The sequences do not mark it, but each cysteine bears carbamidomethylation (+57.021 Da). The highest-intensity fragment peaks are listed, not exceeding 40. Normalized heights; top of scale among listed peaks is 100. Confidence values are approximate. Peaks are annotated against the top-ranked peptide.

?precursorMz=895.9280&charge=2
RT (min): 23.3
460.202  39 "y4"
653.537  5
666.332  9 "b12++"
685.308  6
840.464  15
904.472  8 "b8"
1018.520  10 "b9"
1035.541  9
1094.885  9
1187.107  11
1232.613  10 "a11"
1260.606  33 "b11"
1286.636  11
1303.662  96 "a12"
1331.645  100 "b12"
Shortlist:
1. VGMRFAELNQNAPTQD: 0.90
PTMs: none
Theoretical neutral mass: 1789.8417 Da
Error: -0.2 ppm

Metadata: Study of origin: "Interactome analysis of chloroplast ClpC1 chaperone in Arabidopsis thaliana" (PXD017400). The sample is from Arabidopsis thaliana. Sample conditions: material: rosette leaf, StrepTactin affinity eluate. Enzyme: trypsin. Instrument of acquisition: Q Exactive.